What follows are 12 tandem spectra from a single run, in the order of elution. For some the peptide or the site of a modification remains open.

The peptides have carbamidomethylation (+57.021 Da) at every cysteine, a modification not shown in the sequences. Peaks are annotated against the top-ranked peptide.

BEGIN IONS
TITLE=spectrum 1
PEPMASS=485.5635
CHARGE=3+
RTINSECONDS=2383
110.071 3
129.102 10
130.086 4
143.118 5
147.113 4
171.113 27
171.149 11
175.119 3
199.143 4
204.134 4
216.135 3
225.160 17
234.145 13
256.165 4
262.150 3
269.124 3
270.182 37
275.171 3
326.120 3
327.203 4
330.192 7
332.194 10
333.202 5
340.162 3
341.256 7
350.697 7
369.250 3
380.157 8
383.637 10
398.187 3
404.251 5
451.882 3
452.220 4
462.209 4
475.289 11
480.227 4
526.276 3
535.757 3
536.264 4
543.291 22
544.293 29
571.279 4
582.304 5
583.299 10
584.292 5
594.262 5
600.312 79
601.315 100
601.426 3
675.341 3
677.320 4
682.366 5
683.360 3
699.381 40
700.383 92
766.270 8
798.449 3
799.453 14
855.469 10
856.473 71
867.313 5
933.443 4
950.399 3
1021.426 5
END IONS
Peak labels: y1 at 147.11; y2 at 234.15; y4 at 404.25; y5 at 475.29; y10(2+) at 535.76; y11(2+) at 571.28; y13(2+) at 677.32; y13(3+) at 451.88; b8 at 867.31; y1-18 at 129.10; y1-17 at 130.09; y2-18 at 216.14; a2 at 171.11; immonium H at 110.07; y13(3+) 13C at 452.22; y10(2+) 13C at 536.26
Assignment: TPDAHDDDIAAVSK [very likely]
Share of listed intensity explained: 14%
Precursor neutral mass: 1453.669 Da
Residues the ladder does not order: P2-D3, H5-D8, A11-V12
Probably co-isolated: IGVVGPNGAGK, charge 2, m/z 484.78; its peaks: y2 at 204.13; b3 at 270.18; y3 at 275.17; y4 at 332.19; b4 at 369.25; y6 at 543.29; y7 at 600.31; y8 at 699.38; y9 at 798.45; y10 at 855.47

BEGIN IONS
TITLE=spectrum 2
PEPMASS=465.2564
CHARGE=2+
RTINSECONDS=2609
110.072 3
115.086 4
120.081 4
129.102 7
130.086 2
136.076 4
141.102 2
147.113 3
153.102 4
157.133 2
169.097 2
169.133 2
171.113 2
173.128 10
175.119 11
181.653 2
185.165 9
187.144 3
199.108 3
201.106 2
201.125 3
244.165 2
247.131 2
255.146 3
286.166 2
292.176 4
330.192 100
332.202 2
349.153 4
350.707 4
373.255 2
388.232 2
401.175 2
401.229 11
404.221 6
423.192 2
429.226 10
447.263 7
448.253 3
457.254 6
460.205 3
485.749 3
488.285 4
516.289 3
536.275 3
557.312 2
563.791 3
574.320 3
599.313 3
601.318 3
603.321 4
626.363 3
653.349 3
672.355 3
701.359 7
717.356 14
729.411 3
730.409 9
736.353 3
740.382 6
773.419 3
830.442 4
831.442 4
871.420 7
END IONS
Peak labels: y1 at 175.12; y3 at 373.26; y4 at 488.29; y5 at 603.32; y6 at 717.36; y7 at 830.44; a2 at 185.17
Assignment: VLNDDVVR [very likely]
Share of listed intensity explained: 13%
Precursor neutral mass: 928.498 Da
Residues the ladder does not order: none
Probably co-isolated: TPAGVVMSHQNVR, charge 3, m/z 465.91; its peaks: b2 at 199.11; y3 at 388.23; y4 at 516.29; y5 at 653.35; y6 at 740.38; y7 at 871.42

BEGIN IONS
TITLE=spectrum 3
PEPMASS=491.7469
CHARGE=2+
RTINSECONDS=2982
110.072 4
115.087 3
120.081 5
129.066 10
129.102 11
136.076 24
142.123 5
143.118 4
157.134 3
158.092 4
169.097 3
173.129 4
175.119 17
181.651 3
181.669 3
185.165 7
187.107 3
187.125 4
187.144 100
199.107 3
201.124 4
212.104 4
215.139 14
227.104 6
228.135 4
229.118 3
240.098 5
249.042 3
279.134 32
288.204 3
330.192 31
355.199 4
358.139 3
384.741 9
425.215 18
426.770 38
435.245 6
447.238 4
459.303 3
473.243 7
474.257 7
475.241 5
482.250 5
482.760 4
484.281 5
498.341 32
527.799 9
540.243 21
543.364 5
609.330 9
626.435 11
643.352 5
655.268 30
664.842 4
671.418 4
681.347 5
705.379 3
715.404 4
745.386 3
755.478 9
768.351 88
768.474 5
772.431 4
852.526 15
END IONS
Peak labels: y1 at 175.12; y3 at 425.22; y4 at 540.24; y5 at 655.27; y6 at 768.35; b2 at 215.14; y1-17 at 158.09; a2 at 187.14; internal ID-28 at 201.12; internal ID at 229.12; immonium Y at 136.08
Assignment: TIIDDYSR [near certain]
Share of listed intensity explained: 45%
Precursor neutral mass: 981.479 Da
Residues the ladder does not order: T1-I2, Y6-S7
Probably co-isolated: EQYSDPEKPILR, charge 3, m/z 492.26; its peaks: y2 at 288.20; y4 at 498.34; y5 at 626.44; y6 at 755.48; y7 at 852.53

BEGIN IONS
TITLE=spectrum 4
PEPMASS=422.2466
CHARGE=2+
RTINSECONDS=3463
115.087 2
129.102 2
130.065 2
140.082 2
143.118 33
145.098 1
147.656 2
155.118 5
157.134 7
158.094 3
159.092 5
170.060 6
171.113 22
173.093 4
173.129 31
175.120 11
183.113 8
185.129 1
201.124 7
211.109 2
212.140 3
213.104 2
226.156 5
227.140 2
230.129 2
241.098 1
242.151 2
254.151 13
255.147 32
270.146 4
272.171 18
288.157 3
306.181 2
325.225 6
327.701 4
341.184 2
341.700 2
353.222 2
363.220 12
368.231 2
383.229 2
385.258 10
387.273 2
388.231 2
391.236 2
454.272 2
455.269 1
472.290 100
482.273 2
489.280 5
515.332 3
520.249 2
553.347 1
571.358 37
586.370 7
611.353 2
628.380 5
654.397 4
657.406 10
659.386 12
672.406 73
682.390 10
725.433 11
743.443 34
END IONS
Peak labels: y1 at 175.12; y3 at 387.27; y4 at 515.33; y5 at 586.37; y6 at 657.41; y1-17 at 158.09; a2 at 230.13; immonium W at 159.09
Assignment: WAAQIVR [very likely]
Share of listed intensity explained: 7%
Precursor neutral mass: 842.479 Da
Residues the ladder does not order: I5-V6
Probably co-isolated: VATVSLPR, charge 2, m/z 421.76; its peaks: b2 at 171.11; y2 at 272.17; y3 at 385.26; y4 at 472.29; y5 at 571.36; y6 at 672.41; y7 at 743.44

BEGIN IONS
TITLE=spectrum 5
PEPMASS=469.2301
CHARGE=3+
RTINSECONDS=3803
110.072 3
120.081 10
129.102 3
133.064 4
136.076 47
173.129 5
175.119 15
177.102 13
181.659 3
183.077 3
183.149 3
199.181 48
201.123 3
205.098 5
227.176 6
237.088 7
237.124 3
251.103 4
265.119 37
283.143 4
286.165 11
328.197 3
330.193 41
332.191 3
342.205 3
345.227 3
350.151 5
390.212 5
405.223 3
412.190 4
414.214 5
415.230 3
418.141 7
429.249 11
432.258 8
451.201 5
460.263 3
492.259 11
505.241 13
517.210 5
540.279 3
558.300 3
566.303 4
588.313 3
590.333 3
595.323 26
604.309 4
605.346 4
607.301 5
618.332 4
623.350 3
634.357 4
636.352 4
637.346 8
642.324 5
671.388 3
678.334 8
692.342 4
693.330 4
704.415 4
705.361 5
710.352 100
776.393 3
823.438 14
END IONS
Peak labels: y1 at 175.12; y3 at 390.21; y4 at 505.24; y6 at 705.36; y7 at 776.39; b3 at 418.14; b4 at 517.21
Assignment: CEQVLASIDTNR [very likely]
Share of listed intensity explained: 9%
Precursor neutral mass: 1404.668 Da
Residues the ladder does not order: C1-Q3, S7-I8, T10-N11
Probably co-isolated: LIDYSGLR, charge 2, m/z 468.76; its peaks: b2 at 227.18; b3 at 342.21; y3 at 345.23; y4 at 432.26; y5 at 595.32; y6 at 710.35; y7 at 823.44

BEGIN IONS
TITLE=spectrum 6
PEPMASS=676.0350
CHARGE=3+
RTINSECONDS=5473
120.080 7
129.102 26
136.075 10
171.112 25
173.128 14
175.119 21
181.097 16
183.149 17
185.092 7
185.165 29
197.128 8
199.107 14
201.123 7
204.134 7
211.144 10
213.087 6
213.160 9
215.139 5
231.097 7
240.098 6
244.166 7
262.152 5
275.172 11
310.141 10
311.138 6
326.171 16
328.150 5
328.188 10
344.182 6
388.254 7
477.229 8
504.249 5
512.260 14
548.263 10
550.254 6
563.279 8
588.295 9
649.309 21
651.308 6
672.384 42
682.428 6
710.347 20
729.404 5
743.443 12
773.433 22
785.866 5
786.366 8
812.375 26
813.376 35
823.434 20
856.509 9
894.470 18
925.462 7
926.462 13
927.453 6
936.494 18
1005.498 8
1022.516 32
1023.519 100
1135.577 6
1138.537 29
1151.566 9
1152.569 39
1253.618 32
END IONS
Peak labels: y2 at 204.13; y3 at 275.17; y4 at 388.25; y7 at 743.44; y8 at 856.51; b2 at 215.14; b3 at 344.18; y1-18 at 129.10; b2-18 at 197.13; b3-18 at 326.17; b11-18 at 1152.57
Assignment: LTEIAQSGNQQINQILAGK [very likely]
Share of listed intensity explained: 16%
Precursor neutral mass: 2025.083 Da
Residues the ladder does not order: L1-T2, I4-Q11, N13-I15, G18-K19
Probably co-isolated: VLDPLYTAMGNR, charge 2, m/z 675.35; its peaks: y1 at 175.12; b2 at 213.16; b3 at 328.19; y5 at 548.26; y6 at 649.31; y7 at 812.38

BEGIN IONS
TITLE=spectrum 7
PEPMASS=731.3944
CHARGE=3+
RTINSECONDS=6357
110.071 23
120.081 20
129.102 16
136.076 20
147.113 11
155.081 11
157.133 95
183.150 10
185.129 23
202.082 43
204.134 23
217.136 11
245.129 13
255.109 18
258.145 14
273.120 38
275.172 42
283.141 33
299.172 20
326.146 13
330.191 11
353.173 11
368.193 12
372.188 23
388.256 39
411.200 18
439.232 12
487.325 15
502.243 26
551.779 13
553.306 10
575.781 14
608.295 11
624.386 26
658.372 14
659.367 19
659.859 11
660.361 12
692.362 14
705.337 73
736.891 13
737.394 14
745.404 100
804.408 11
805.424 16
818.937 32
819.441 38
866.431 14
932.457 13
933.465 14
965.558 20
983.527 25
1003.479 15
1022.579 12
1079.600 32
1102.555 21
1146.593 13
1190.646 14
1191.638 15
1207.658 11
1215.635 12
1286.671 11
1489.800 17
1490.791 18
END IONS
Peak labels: y1 at 147.11; y2 at 204.13; y3 at 275.17; y4 at 388.26; y5 at 487.33; y6 at 624.39; y9 at 965.56; y10 at 1022.58; y11 at 1079.60; y12 at 1207.66; y15 at 1489.80; y15(2+) at 745.40; y16(2+) at 818.94; b2 at 185.13; b3 at 299.17; y1-18 at 129.10; y3-17 at 258.15; y12-17 at 1190.65; y13-17(2+) at 659.86; y15-17(2+) at 736.89; b4-18 at 368.19; b5-18 at 439.23; a2 at 157.13; internal PG at 155.08; internal NS at 202.08; internal FP-28 at 217.14; internal FP at 245.13; internal NSA-18 at 255.11; internal NSA at 273.12; internal PGQ at 283.14; internal NSAV at 372.19; internal PGQQ at 411.20; immonium H at 110.07; immonium F at 120.08; y13-17(2+) 13C at 660.36; y15-17(2+) 13C at 737.39; y16(2+) 13C at 819.44; y15 13C at 1490.79
Assignment: AINSAVFPGQQGGPLMHVIAGK [near certain]
Share of listed intensity explained: 68%
Precursor neutral mass: 2191.161 Da
Residues the ladder does not order: A1-I2, S4-V6, P8-Q10, P14-M16
Probably co-isolated: FSRPGLPVEYLQVPSASMGR, charge 3, m/z 731.05; its peaks: b6 at 658.37; y7 at 705.34; y8 at 804.41; b9 at 983.53; b10 at 1146.59

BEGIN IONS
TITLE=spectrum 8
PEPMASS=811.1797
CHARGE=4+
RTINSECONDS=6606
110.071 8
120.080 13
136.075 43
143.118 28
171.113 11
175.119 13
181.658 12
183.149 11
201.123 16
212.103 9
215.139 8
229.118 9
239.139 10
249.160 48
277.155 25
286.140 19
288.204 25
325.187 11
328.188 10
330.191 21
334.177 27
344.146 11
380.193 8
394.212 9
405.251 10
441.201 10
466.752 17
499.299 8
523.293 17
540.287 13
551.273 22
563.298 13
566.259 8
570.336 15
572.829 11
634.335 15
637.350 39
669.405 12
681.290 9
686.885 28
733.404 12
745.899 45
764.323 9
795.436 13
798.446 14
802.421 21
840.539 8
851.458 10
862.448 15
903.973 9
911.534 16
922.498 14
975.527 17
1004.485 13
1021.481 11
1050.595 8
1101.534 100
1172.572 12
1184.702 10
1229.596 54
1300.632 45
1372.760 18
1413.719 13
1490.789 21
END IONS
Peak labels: y1 at 175.12; y5 at 563.30; y6 at 634.34; y7 at 733.40; y8 at 862.45; y9 at 975.53; b7 at 795.44; b8(2+) at 466.75; b9(2+) at 523.29; b10(2+) at 572.83; b11(2+) at 637.35; b12 at 1372.76; b12(2+) at 686.89; y5-64 at 499.30; y6-64 at 570.34; y7-64 at 669.41; y8-64 at 798.45; y9-64 at 911.53; b2-17(2+) at 120.08; internal DVL at 328.19; internal PPAN at 380.19; internal PPANAD at 566.26; immonium H at 110.07
Assignment: VRDVLPDHLVEVPPANADDTIIEVAAVM[Oxidation]AR [very likely]
Share of listed intensity explained: 29%
Precursor neutral mass: 3240.690 Da
Residues the ladder does not order: V1-D7, P13-I21, A26-A29
Probably co-isolated: YLGVMADAAEIAGAPSDYVHDLR, charge 3, m/z 812.06; its peaks: b2 at 277.16; y2 at 288.20; b3 at 334.18; y4 at 540.29; y6 at 802.42; y8 at 1004.49; y9 at 1101.53; y10 at 1172.57; y11 at 1229.60; y12 at 1300.63; y13 at 1413.72

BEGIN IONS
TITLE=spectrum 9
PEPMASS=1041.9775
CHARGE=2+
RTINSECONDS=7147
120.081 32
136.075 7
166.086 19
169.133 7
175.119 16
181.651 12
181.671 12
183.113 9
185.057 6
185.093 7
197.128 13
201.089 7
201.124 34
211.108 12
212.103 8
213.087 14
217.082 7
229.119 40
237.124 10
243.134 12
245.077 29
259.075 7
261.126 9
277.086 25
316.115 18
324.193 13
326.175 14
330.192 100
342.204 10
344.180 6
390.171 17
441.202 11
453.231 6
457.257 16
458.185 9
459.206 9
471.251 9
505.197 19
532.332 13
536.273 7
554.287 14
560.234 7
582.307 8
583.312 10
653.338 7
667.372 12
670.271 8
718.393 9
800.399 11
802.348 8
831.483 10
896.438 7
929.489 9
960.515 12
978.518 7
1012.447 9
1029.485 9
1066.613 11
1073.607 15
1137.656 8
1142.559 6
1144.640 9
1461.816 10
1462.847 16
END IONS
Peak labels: y1 at 166.09; y2 at 237.12; b2 at 229.12; b3 at 342.20; b4 at 471.25; b7 at 800.40; b9 at 1029.49; b10 at 1142.56; b2-18 at 211.11; b3-18 at 324.19; b4-18 at 453.23; b5-18 at 554.29; b6-18 at 667.37; b8-18 at 896.44; b9-17 at 1012.45; a2 at 201.12; internal DEA at 316.12; internal IET at 344.18; internal IM[Oxidation]E at 390.17; internal DIM[Oxidation]E at 505.20; immonium F at 120.08
Assignment: EVIETLDNDIM[Oxidation]ELDEAAF [very likely]
Share of listed intensity explained: 36%
Precursor neutral mass: 2081.940 Da
Residues the ladder does not order: E1-V2, T5-D7, N8-D9, M11-A16

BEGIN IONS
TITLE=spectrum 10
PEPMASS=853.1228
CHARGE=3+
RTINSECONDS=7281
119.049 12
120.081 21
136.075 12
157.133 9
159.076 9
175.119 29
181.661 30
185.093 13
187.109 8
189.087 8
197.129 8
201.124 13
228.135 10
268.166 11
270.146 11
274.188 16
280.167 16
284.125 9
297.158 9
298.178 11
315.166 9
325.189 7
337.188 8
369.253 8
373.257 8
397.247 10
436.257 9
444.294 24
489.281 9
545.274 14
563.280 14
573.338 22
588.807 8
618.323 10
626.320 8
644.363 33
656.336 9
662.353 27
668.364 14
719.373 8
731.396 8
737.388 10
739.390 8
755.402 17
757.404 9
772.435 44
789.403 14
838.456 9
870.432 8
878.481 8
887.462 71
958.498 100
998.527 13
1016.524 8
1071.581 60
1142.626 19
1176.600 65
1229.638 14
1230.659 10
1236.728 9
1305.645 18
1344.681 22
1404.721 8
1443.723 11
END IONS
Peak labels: y1 at 175.12; y4 at 489.28; y5 at 618.32; y6 at 731.40; y7 at 878.48; y10 at 1176.60; y10(2+) at 588.81; y11 at 1305.65; y12 at 1404.72; b2 at 189.09; b7 at 757.40; b6-18 at 626.32; b7-18 at 739.39; b8-18 at 838.46; internal PSI-18 at 280.17; internal NIS-18 at 297.16; internal PSI at 298.18; internal NIS at 315.17; internal LVPS at 397.25; immonium F at 120.08
Assignment: TSNDLLLVPSIVEPSNFLENISR [very likely]
Share of listed intensity explained: 26%
Precursor neutral mass: 2556.347 Da
Residues the ladder does not order: T1-S2, N3-L7, V8-I11, P14-N16, N20-S22

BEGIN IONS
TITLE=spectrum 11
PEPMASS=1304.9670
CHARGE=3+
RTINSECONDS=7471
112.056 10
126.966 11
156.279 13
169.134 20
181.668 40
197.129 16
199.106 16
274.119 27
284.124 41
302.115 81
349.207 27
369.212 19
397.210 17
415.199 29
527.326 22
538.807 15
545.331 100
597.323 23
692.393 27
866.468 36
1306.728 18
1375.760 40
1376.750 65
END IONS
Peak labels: y3 at 349.21; y5 at 545.33; y6 at 692.39; y8 at 866.47; y13 at 1375.76; b2 at 302.12; b3 at 415.20; y5-18 at 527.33; a2 at 274.12; internal VP-28 at 169.13; internal VP at 197.13; internal TP at 199.11; internal PAD at 284.12; internal LGTP at 369.21; internal PEGL at 397.21; internal PEGLIS at 597.32
Assignment: DWLLGTPADDWVSM[Oxidation]AVVSDGSYGVPEGLISSFPVTTK [toss-up]
Precursor neutral mass: 3911.879 Da

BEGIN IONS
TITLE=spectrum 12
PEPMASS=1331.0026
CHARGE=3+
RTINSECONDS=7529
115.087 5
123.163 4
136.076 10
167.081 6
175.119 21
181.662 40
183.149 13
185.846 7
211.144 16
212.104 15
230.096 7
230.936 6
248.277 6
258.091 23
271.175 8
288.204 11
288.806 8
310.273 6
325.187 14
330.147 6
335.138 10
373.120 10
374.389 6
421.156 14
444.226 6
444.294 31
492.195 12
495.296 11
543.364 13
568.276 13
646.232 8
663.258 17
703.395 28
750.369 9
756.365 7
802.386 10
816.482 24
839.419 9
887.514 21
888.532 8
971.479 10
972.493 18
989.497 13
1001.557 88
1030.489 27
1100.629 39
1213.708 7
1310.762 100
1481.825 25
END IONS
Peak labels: y1 at 175.12; y2 at 288.20; y4 at 444.29; y5 at 543.36; y6 at 703.40; y7 at 816.48; y8 at 887.51; y9 at 1001.56; y10 at 1100.63; y11 at 1213.71; y12 at 1310.76; y14 at 1481.83; b11 at 989.50; y2-17 at 271.18; internal LP-28 at 183.15; internal LP at 211.14; internal PN at 212.10; internal PC-28 at 230.10; internal PC at 258.09; internal LPN at 325.19; internal YGN at 335.14; internal DPC at 373.12; internal PCY at 421.16; internal ALCV at 444.23; internal PCYA at 492.20; internal PLVNA at 495.30; internal PNIGGE at 568.28; internal PCYAGN at 663.26; immonium Y at 136.08
Assignment: GIGGYGNSLGLPNIGGETVFDPCYAGNPLVNALCVGVLR [very likely]
Share of listed intensity explained: 75%
Precursor neutral mass: 3989.986 Da
Residues the ladder does not order: G1-L11, P12-A25, G26-N27, G36-V37

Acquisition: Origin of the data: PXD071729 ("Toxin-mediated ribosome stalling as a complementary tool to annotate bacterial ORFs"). Sample: Mycobacterium tuberculosis H37Rv. Digestion was done with trypsin. The measurements were made on Orbitrap Eclipse.